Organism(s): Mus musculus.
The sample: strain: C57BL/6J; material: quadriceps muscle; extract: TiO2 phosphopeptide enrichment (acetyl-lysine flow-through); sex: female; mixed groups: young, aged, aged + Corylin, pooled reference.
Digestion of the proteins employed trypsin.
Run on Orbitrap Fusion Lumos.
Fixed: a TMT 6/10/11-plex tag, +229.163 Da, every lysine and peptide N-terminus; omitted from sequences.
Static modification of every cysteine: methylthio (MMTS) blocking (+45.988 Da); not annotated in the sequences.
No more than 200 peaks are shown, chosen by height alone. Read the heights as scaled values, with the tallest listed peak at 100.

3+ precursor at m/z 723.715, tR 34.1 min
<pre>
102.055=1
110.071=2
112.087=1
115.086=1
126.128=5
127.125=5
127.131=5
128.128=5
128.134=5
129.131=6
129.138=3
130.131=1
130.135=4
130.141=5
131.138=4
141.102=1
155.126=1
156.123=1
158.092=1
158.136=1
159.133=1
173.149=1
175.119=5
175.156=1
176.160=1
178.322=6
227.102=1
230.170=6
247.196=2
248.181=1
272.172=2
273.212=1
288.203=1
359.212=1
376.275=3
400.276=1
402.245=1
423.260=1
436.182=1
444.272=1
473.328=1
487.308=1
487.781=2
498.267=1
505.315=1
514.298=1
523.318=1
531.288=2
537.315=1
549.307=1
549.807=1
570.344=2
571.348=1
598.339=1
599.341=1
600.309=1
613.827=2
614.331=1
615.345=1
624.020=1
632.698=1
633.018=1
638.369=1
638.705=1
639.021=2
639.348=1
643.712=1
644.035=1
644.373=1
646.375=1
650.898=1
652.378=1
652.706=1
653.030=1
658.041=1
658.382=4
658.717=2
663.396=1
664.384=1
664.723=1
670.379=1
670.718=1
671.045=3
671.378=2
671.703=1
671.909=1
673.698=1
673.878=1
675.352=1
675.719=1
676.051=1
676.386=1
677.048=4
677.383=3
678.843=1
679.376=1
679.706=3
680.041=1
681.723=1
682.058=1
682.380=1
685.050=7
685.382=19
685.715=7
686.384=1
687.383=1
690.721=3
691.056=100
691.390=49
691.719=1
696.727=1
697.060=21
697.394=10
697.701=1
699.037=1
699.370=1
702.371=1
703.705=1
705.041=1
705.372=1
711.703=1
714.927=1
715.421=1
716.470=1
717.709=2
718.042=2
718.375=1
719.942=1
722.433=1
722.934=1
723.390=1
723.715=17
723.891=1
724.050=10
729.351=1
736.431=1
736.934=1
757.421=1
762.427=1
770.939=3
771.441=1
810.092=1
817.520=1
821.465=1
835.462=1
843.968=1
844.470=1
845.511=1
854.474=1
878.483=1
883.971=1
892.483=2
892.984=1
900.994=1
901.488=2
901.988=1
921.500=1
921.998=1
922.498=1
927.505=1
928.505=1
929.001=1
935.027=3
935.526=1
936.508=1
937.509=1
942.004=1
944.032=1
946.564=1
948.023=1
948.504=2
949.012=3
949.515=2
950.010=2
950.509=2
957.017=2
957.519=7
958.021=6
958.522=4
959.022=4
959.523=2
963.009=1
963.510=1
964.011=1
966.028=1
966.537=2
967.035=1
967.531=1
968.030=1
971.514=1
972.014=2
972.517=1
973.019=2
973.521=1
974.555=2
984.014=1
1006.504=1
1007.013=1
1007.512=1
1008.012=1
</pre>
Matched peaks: p-98^3 = 691.056, p-98^3 iso1 = 691.390, p^3 = 723.715, p^3 iso1 = 724.050, intact tag = 230.170, reporter ion = 129.131, y1 = 175.119, reporter ion = 128.134, reporter ion = 130.141, reporter ion = 127.131, reporter ion = 128.128, reporter ion = 127.125, reporter ion = 126.128, reporter ion = 130.135, reporter ion = 131.138, reporter ion = 129.138, b9-98^2 = 770.939, b4^2 = 487.781, p-18^3 iso1 = 718.042, b11-98^2 = 892.483, p-18^3 = 717.709, b4 = 974.555, y10-98^2 = 613.827, y4 = 531.288, y3 = 402.245, y2 = 288.203, p-98^3 iso2 = 691.719, b8^2 = 736.431, y9-98^2 = 549.307, y5-98 = 600.309, b11-98^2 iso1 = 892.984, b7^2 = 671.909, y6-98 = 729.351, b10-98^2 = 835.462, b5^2 = 537.315, imm E = 102.055, b9-98^2 iso1 = 771.441, p-18^3 iso2 = 718.375, imm R-17 = 112.087, b3 = 845.511, y10-98^2 iso1 = 614.331, internal KEEV = 715.421, a3 = 817.520, internal KE = 487.308, y9-98^2 iso1 = 549.807, b7-17^2 = 663.396, b2 = 716.470, y1-17 = 158.092, b1 = 359.212, a4 = 946.564, b3^2 = 423.260, reporter ion = 130.131, b8^2 iso1 = 736.934
Peptide: EKEEVIRES[Phospho]ENIR
Chance of being right: 0.99
Modifications: phosphorylation on S9
Formula: C83[13C]8H156N23[15N]2O33P
Intensity explained: 55%
Bond coverage: 11 of 12
Protein: Titin (Ttn, A2ASS6)
Organism: Mus musculus
Residues the ladder does not order: I6-R7